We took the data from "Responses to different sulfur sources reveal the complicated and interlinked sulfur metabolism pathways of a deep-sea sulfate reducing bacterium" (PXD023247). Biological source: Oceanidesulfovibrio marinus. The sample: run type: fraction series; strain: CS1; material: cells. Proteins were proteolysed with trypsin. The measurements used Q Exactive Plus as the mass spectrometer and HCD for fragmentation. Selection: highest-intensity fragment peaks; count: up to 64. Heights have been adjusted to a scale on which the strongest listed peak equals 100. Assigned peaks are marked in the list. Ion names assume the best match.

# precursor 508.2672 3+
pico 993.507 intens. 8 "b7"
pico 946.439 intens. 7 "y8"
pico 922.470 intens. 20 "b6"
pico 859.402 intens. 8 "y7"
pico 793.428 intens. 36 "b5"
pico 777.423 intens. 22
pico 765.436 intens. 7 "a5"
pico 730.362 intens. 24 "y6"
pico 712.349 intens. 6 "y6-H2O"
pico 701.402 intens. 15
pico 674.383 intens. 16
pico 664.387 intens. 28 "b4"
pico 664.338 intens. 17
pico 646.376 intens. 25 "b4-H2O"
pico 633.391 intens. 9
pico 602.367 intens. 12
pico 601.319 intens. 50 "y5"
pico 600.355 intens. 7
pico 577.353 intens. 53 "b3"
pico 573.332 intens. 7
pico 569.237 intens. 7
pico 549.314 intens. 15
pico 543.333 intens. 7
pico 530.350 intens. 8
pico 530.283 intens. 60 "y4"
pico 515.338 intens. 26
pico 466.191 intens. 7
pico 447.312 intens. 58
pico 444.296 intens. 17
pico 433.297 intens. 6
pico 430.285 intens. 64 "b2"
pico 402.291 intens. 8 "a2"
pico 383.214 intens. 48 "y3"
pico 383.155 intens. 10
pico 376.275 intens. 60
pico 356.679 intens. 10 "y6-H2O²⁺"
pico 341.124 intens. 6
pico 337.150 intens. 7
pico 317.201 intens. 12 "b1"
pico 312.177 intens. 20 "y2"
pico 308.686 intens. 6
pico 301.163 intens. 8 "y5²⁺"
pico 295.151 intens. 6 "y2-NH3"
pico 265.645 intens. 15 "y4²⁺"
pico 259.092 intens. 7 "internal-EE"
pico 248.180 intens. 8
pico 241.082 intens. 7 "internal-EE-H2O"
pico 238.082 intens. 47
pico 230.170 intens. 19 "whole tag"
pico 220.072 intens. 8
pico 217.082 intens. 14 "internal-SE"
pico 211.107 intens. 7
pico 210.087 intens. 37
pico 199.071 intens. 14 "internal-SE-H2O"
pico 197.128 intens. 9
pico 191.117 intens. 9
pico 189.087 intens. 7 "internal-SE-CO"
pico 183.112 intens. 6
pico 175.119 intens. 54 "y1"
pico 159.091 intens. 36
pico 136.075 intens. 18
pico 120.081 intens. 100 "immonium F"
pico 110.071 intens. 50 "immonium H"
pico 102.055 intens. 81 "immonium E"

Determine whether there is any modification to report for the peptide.
Yes, namely a TMT 6/10/11-plex tag on the N-terminus.

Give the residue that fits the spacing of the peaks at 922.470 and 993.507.
The two peaks differ by 71.037; this matches alanine (A), residue mass 71.037.

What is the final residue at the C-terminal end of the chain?
Arginine (R).

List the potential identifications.
[TMT6plex]-SIFSEEAFAHR - firm, 99%

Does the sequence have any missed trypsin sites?
Missed sites: 0.

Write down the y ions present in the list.
y1, y2, y3, y4, y5, y6, y7 and y8.